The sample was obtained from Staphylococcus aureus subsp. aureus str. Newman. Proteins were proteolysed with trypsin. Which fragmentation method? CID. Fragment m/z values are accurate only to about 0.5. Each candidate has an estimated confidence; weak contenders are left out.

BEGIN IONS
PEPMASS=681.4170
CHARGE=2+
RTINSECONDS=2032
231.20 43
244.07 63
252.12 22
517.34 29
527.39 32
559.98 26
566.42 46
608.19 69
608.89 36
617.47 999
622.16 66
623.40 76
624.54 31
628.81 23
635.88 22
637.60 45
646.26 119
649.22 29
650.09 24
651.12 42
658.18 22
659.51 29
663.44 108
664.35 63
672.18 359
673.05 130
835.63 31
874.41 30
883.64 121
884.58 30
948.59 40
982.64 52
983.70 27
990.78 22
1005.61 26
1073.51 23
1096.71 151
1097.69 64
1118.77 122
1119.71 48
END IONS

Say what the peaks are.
{"y2": 244.07, "y5": 527.39, "y12++": 617.47, "precursor-H2O++": 672.18, "b8": 835.63, "y9": 883.64, "y9 M+1": 884.58, "b9": 948.59, "y10": 982.64, "y10 M+1": 983.70, "b10": 1005.61, "y11": 1096.71, "y11 M+1": 1097.69, "b11": 1118.77, "b11 M+1": 1119.71}

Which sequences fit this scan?
KHNVGTVVIGLPK (confidence 0.99)

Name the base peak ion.
The ion y12++ accounts for m/z 617.47: the last 12 residues (HNVGTVVIGLPK), charge 2+.

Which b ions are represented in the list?
b8, b9, b10 and b11.